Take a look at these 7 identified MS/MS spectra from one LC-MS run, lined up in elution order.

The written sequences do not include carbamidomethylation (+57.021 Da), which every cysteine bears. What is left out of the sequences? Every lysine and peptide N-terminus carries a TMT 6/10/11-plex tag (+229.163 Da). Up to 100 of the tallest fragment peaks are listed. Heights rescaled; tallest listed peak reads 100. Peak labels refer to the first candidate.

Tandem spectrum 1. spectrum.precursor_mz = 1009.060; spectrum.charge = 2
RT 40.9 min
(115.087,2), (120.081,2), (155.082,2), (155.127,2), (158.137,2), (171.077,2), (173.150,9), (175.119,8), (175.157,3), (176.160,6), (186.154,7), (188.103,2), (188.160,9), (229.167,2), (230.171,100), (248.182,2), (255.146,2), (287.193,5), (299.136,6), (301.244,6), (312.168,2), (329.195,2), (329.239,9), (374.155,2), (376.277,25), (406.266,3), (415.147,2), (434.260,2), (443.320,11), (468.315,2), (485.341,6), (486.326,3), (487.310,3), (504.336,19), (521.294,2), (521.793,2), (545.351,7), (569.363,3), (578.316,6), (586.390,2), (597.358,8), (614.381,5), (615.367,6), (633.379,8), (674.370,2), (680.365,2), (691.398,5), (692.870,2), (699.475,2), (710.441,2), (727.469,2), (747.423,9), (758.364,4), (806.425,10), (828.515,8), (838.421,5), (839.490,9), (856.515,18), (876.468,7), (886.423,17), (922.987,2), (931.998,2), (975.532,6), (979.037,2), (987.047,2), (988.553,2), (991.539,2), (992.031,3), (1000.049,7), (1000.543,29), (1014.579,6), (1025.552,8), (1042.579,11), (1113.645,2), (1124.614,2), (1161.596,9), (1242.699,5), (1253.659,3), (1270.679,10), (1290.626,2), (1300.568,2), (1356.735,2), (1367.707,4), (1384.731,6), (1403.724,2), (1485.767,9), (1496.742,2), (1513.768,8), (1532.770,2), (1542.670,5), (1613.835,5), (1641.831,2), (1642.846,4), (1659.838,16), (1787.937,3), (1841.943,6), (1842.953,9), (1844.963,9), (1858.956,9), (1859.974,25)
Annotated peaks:
ion	m/z
y1 +K	376.277
y2 +Q	504.336
y3 +E	633.379
y4 +N	747.423
y5 +E	876.468
y6 +V	975.532
y8 +GE	1161.596
y10 +LE	1403.724
y11 +E	1532.770
b1 +V	329.239
b2 +R	485.341
b3 +E	614.381
b4 +L	727.469
b5 +E	856.515
b7 +GE	1042.579
b7²⁺	521.793
b9 +VE	1270.679
b10 +N	1384.731
b10²⁺	692.870
b11 +E	1513.768
b12 +Q	1641.831
y2-H2O	486.326
y2-NH3	487.310
y3-H2O	615.367
b2-NH3	468.315
b3-NH3	597.358
b4-NH3	710.441
b5-NH3	839.490
b7-NH3	1025.552
b8-NH3	1124.614
b9-NH3	1253.659
b10-NH3	1367.707
b11-NH3	1496.742
a1	301.244
a3	586.390
a4	699.475
a5	828.515
a7	1014.579
a9	1242.699
a10	1356.735
a12	1613.835
p-H2O²⁺	1000.049
p-NH3²⁺	1000.543
tag ion	230.171
b12 13C	1642.846
Match: VRELEGEVENEQK [0.99]
PTMs: only the fixed ones; Calculated monoisotopic mass: 2016.0893 Da; Explained intensity: 59%; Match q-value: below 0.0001

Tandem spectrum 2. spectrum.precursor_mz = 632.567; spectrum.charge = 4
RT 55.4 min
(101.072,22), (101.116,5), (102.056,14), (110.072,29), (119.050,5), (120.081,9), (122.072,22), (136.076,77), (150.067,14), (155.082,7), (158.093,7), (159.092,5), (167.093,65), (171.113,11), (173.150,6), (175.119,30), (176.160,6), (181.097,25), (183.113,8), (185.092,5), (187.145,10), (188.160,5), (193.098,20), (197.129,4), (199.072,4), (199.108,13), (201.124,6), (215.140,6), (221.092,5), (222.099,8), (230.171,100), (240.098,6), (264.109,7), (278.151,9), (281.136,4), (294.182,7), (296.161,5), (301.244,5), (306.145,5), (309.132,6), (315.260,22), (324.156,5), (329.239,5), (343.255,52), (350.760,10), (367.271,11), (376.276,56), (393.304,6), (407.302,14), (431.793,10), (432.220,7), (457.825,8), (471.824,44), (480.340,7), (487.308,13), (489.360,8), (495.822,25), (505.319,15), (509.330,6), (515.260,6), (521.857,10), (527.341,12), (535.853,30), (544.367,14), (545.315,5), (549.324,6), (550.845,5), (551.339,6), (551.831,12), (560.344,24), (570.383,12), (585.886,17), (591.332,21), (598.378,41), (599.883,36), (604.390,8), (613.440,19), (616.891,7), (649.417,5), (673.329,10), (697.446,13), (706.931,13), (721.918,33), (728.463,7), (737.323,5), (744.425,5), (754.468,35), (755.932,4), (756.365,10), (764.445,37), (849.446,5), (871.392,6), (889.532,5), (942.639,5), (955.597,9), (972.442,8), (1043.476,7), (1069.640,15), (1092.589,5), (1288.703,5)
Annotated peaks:
ion	m/z
y1 +R	175.119
y3 +QE	432.220
y6 +GTM[Oxidation]	737.323
b1 +I	343.255
b3 +PS	527.341
b4 +A	598.378
b5 +V	697.446
b6 +G	754.468
y1-NH3	158.093
y4-CH4SO	515.260
y6-CH4SO	673.329
b3-H2O	509.330
a1	315.260
a4	570.383
imm. Q	101.072
imm. E	102.056
imm. Y	136.076
tag ion	230.171
Match: IPSAVGYQPTLATDM[Oxidation]GTM[Oxidation]QER [0.90]
PTMs: oxidation on M15 and oxidation on M18; Calculated monoisotopic mass: 2526.2297 Da; Explained intensity: 32%; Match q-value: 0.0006

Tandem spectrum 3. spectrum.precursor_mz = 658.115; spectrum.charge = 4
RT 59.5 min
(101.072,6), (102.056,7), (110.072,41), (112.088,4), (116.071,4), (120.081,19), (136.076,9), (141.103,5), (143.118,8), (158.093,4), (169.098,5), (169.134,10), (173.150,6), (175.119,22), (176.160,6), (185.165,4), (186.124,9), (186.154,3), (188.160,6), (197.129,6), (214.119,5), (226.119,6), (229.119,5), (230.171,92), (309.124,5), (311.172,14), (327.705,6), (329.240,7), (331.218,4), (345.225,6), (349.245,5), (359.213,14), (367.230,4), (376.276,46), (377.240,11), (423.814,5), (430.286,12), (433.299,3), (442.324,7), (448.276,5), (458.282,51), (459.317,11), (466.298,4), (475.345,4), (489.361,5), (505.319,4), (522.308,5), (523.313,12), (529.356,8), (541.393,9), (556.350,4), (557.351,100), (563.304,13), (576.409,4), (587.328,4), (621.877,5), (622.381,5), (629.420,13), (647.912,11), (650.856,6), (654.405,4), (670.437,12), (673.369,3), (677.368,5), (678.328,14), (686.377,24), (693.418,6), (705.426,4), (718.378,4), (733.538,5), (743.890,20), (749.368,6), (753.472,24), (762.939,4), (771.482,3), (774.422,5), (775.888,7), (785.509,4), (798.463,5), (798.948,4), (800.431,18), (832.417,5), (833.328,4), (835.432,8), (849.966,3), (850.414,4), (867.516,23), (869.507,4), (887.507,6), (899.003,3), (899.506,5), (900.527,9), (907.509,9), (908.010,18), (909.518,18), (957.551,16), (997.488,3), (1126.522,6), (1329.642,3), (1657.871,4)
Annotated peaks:
ion	m/z
y1 +R	175.119
y3 +VA	345.225
y10²⁺	718.378
y11²⁺ +D	775.888
b1 +E	359.213
b2 +V	458.282
b3 +V	557.351
b4 +P	654.405
b5 +V	753.472
b6 +N	867.516
y1-NH3	158.093
y10-CH4SO²⁺	686.377
y11-CH4SO²⁺	743.890
a1	331.218
a2	430.286
a3	529.356
internal PVN	311.172
imm. Q	101.072
imm. E	102.056
imm. R-NH3	112.088
tag ion	230.171
Match: EVVPVNVLDAQEEM[Oxidation]KEVAR [0.99]
PTMs: oxidation on M14; Calculated monoisotopic mass: 2628.4198 Da; Explained intensity: 43%; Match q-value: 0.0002
Probably mixed in: VLVETEGPAGVAVM[Oxidation]K, charge 3, m/z 658.72; its peaks: y1 376.276, b2 442.324, y2 523.313, b3 541.393, y3 622.381, b4 670.437, y4 693.418, b5 771.482, b6 900.527, b7 957.551

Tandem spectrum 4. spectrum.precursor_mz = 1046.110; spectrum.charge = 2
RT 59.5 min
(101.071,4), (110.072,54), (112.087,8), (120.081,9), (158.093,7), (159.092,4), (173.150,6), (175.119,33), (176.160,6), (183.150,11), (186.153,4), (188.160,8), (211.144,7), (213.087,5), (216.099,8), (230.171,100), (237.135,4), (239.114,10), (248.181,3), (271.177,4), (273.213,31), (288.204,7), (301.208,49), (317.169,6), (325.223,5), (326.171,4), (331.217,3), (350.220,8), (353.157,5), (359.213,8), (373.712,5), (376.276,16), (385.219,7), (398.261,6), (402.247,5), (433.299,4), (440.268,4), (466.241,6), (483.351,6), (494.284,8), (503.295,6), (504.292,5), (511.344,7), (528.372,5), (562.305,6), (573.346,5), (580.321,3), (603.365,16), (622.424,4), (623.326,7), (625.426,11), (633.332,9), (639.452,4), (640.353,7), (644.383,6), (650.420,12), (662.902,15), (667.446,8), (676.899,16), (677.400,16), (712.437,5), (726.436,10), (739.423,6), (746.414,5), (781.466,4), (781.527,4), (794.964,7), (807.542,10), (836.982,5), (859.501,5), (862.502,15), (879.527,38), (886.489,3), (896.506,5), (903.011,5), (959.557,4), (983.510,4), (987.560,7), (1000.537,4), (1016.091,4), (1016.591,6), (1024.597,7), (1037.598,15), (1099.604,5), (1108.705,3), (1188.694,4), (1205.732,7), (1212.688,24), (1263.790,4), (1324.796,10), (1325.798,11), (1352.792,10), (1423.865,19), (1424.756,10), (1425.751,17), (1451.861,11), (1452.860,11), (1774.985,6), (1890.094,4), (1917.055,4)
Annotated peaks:
ion	m/z
y1 +R	175.119
y2 +L	288.204
y3 +N	402.247
y4 +T	503.295
y5 +H	640.353
y6 +V	739.423
y7 +F	886.489
y8 +N	1000.537
y9 +V	1099.604
y10 +I	1212.688
y12 +PD	1424.756
b1 +A	301.208
b2 +P	398.261
b3 +I	511.344
b4 +R	667.446
b6 +PD	879.527
b9 +IVN	1205.732
b9²⁺	603.365
b10 +F	1352.792
b10²⁺	676.899
b11 +V	1451.861
b11²⁺	726.436
b12²⁺ +H	794.964
y1-NH3	158.093
y2-NH3	271.177
y3-NH3	385.219
y5-NH3	623.326
y8-NH3	983.510
b4-NH3	650.420
b6-NH3	862.502
b9-NH3	1188.694
b13-NH3²⁺	836.982
a1	273.213
a3	483.351
a4	639.452
a10	1324.796
a11	1423.865
p-NH3²⁺	1037.598
internal PI-CO	183.150
internal PI	211.144
internal PD	213.087
internal TN	216.099
internal VH	237.135
internal HT	239.114
internal PDI	326.171
internal HTN	353.157
internal HTNL	466.241
imm. H	110.072
imm. R-NH3	112.087
imm. F	120.081
tag ion	230.171
b10²⁺ 13C	677.400
a10 13C	1325.798
y12 13C	1425.751
b11 13C	1452.860
Match: APIRPDIVNFVHTNLR [0.99]
PTMs: only the fixed ones; Calculated monoisotopic mass: 2090.1952 Da; Explained intensity: 74%; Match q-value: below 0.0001

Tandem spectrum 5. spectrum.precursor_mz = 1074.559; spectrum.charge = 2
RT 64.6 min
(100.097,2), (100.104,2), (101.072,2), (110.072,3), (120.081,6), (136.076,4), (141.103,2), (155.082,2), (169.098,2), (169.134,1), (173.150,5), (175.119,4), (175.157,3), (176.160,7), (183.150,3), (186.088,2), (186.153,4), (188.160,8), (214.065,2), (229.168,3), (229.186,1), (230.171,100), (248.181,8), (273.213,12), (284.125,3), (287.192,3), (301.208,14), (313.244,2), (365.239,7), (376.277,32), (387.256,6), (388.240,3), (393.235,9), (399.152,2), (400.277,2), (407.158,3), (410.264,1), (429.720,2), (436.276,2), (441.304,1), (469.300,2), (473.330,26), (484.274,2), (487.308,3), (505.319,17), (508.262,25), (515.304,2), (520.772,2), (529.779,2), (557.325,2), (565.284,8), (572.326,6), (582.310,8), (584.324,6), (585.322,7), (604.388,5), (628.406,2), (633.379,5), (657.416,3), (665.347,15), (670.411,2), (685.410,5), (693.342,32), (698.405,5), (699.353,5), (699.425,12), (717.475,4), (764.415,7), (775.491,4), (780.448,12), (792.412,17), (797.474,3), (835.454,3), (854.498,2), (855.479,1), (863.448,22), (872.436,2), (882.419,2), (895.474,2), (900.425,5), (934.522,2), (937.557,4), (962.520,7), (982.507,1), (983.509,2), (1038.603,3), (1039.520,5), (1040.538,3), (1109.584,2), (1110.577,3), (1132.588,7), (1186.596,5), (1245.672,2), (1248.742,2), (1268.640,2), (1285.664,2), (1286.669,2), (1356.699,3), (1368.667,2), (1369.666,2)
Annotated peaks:
ion	m/z
y1 +K	376.277
y2 +E	505.319
y3 +Q	633.379
y4 +F	780.448
y5 +D	895.474
y6 +S	982.507
y7 +G	1039.520
y8 +F	1186.596
y9 +V	1285.664
y10 +A	1356.699
b1 +Y	393.235
b2 +D	508.262
b3 +G	565.284
b4 +Q	693.342
b5 +V	792.412
b6 +A	863.448
b7 +V	962.520
b8 +F	1109.584
b11 +GSD	1368.667
y2-H2O	487.308
y9-NH3	1268.640
a1	365.239
a4	665.347
a5	764.415
a6	835.454
a7	934.522
internal FGSD	407.158
imm. Q	101.072
imm. F	120.081
imm. Y	136.076
tag ion	230.171
y9 13C	1286.669
b11 13C	1369.666
Match: YDGQVAVFGSDFQEK [0.99]
PTMs: only the fixed ones; Calculated monoisotopic mass: 2147.0941 Da; Explained intensity: 58%; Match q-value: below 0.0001
Probably mixed in: APADDGGSPITGYLVEK, charge 2, m/z 1074.59; its peaks: b3 469.300, b4 584.324, y3 604.388, b5 699.353, y4 717.475, b8 900.425, y6 937.557, y7 1038.603, y9 1248.742

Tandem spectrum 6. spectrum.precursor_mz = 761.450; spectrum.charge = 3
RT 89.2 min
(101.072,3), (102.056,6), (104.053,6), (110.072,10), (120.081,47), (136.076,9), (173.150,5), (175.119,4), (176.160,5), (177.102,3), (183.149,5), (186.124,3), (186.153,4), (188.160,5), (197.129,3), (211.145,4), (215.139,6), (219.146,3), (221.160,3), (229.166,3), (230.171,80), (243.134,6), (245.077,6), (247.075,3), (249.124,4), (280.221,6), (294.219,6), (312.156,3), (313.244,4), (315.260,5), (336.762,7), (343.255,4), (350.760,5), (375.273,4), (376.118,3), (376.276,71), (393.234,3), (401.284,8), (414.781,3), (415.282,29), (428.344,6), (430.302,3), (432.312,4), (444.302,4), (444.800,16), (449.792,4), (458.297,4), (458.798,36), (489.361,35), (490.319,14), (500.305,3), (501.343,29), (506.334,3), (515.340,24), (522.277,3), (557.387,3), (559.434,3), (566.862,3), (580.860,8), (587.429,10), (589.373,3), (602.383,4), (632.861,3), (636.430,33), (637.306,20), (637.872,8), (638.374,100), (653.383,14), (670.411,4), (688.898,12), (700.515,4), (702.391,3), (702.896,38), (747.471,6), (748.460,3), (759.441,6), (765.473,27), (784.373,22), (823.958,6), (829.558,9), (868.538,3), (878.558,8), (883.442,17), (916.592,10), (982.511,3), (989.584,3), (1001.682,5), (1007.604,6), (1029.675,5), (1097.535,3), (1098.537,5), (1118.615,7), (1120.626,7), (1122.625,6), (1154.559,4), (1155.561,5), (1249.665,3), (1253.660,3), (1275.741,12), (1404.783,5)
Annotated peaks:
ion	m/z
y1 +K	376.276
y2 +L	489.361
y3 +F	636.430
y4 +E	765.473
y5 +I	878.558
y6 +E	1007.604
y7 +D	1122.625
y8 +M	1253.660
b1 +K	587.429
b1²⁺	294.219
b2 +I	700.515
b2²⁺	350.760
b3 +E	829.558
b3²⁺	415.282
b4 +S	916.592
b4²⁺	458.798
b5 +L	1029.675
b5²⁺	515.340
b6²⁺ +M	580.860
b7 +D	1275.741
b7²⁺	638.374
b8 +E	1404.783
b8²⁺	702.896
b9²⁺ +I	759.441
b10²⁺ +E	823.958
y6-H2O	989.584
b4-H2O²⁺	449.792
b5-H2O²⁺	506.334
a1	559.434
a5	1001.682
internal IE-CO	215.139
internal IE	243.134
internal DE	245.077
internal MD	247.075
internal MDE	376.118
imm. E	102.056
imm. M	104.053
imm. F	120.081
tag ion	230.171
Match: KIESLMDEIEFLK [0.99]
PTMs: only the fixed ones; Calculated monoisotopic mass: 2281.3212 Da; Explained intensity: 64%; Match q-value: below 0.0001

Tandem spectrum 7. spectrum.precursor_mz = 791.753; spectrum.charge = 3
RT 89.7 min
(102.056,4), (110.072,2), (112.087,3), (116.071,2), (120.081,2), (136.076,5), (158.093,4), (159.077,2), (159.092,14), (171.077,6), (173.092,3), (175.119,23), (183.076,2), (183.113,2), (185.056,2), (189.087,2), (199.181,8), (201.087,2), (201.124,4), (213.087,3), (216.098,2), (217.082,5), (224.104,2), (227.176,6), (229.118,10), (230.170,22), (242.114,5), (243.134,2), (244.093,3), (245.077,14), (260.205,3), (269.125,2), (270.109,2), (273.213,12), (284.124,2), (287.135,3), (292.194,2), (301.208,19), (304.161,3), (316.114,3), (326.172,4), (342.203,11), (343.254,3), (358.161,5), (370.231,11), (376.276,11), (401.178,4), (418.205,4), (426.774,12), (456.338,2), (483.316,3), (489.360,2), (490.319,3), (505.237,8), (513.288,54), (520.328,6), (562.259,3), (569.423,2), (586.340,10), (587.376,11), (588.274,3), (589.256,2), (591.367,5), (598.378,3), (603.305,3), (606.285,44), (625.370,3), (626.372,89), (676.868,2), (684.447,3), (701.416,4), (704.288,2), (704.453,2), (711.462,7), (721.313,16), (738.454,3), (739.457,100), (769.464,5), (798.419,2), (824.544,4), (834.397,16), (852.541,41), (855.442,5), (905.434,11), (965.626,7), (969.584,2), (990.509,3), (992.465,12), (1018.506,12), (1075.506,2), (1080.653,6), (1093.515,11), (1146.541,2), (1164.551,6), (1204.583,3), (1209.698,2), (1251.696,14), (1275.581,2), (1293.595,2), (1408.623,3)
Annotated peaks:
ion	m/z
y1 +R	175.119
y2 +E	304.161
y3 +N	418.205
y4 +S	505.237
y5 +T	606.285
y6 +D	721.313
y7 +L	834.397
y8 +A	905.434
y9 +S	992.465
y10 +T	1093.515
y11 +A	1164.551
y12 +E	1293.595
y13 +D	1408.623
b1 +A	301.208
b3 +PD	513.288
b4 +I	626.372
b5 +I	739.457
b6 +L	852.541
b7 +L	965.626
b8 +D	1080.653
b9 +E	1209.698
y1-NH3	158.093
y2-NH3	287.135
y3-NH3	401.178
y5-H2O	588.274
y5-NH3	589.256
y6-NH3	704.288
y10-H2O	1075.506
y11-H2O	1146.541
y12-H2O	1275.581
a1	273.213
a4	598.378
a5	711.462
a6	824.544
internal SA	159.077
internal TS-H2O	171.077
internal AT	173.092
internal EA-H2O	183.076
internal TS	189.087
internal II-CO	199.181
internal EA	201.087
internal DI-CO	201.124
internal PD	213.087
internal NE-CO	216.098
internal DT	217.082
internal II	227.176
internal DI	229.118
internal NE	244.093
internal DE	245.077
internal DEA	316.114
internal PDI	326.172
internal DII	342.203
internal LDE	358.161
imm. E	102.056
imm. R-NH3	112.087
tag ion	230.170
Match: APDIILLDEATSALDTSNER [0.99]
PTMs: only the fixed ones; Calculated monoisotopic mass: 2372.2274 Da; Explained intensity: 77%; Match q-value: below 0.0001

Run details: The sample was prepared from Mus musculus. Sample conditions: material: skeletal muscle. Enzyme: trypsin. Mass spectrometer used: Q Exactive HF.